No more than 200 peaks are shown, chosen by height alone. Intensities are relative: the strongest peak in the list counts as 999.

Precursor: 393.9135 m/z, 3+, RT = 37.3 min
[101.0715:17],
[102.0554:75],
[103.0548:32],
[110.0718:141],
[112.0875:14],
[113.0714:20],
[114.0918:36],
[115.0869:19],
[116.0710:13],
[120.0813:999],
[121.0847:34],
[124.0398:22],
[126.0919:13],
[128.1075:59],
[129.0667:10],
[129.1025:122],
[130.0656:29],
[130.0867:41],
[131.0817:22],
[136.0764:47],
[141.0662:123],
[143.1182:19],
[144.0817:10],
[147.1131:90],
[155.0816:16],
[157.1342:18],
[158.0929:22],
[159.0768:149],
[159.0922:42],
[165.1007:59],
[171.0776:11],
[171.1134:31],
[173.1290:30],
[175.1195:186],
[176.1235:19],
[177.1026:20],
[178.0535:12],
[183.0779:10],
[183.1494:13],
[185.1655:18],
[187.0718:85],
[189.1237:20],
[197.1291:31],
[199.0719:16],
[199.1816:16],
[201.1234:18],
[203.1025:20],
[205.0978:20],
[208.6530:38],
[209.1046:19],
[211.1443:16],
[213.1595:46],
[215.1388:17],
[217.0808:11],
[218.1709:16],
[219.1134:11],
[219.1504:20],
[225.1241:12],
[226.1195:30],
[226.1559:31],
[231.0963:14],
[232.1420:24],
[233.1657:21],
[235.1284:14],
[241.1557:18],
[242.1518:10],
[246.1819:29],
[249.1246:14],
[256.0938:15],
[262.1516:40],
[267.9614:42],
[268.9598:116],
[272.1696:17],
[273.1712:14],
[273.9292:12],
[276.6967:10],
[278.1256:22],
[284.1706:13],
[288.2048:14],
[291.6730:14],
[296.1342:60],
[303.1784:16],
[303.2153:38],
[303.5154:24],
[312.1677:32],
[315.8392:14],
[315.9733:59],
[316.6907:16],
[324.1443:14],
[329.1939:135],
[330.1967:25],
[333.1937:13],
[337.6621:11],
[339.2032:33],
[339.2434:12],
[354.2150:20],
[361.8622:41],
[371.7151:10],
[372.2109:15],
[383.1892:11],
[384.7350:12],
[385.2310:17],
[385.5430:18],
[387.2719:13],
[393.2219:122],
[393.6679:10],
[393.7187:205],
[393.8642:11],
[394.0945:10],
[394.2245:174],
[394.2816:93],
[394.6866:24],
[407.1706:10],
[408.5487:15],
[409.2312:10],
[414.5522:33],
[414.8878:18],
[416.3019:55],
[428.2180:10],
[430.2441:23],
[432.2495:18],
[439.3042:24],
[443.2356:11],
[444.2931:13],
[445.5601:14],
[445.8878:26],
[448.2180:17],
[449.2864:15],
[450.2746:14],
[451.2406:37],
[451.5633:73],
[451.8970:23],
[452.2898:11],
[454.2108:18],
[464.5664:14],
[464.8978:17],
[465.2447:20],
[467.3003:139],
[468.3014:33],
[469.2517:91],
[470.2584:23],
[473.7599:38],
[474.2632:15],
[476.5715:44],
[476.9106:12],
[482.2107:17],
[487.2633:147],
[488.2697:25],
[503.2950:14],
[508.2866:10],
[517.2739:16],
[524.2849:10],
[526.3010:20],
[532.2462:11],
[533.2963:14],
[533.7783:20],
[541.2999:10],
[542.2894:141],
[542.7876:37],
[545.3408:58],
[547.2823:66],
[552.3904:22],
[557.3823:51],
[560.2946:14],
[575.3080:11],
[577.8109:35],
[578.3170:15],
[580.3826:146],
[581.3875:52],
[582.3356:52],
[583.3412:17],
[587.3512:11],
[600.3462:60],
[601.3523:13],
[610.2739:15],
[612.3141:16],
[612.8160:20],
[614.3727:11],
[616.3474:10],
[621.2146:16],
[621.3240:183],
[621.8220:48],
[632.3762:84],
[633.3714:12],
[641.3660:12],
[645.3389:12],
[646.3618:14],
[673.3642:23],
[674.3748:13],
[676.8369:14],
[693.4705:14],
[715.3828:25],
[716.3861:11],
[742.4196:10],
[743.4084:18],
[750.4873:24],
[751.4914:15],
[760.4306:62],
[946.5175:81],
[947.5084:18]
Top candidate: KPQIIIGTPGR
Confidence: almost certain
Other candidates: none
Mods: none | Chemical formula: C53H94N16O14 | Intensity explained: 21% | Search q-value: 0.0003 | Precursor neutral mass: 1178.719 Da | Order not fixed by the main ion series: K1-P2
Marked peaks: 175.1195 y1; 232.1420 y2; 329.1939 y3; 165.1007 y3 2+; 430.2441 y4; 487.2633 y5; 600.3462 y6; 226.1559 b2; 354.2150 b3; 467.3003 b4; 580.3826 b5; 693.4705 b6; 750.4873 b7; 158.0929 y1-NH3; 312.1677 y3-NH3; 469.2517 y5-H2O; 235.1284 y5-H2O 2+; 582.3356 y6-H2O; 291.6730 y6-H2O 2+; 449.2864 b4-H2O; 450.2746 b4-NH3; 439.3042 a4; 552.3904 a5; 339.2032 int(PQI); 452.2898 int(PQII); 101.0715 immonium Q; 112.0875 immonium R-NH3; 176.1235 y1 isotope; 330.1967 y3 isotope; 468.3014 b4 isotope; 470.2584 y5-H2O isotope; 488.2697 y5 isotope; 581.3875 b5 isotope; 583.3412 y6-H2O isotope; 601.3523 y6 isotope; 751.4914 b7 isotope

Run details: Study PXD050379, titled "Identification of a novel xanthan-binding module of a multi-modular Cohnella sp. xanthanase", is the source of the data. The sample comes from Cohnella sp. Sample conditions: strain: 56 VKM B-36720; genome: JAZDQE000000000; material: culture supernatant (secretome); extract: in-gel tryptic digest. For digestion, trypsin was used. Spectra from Q Exactive HF, fragmentation method HCD.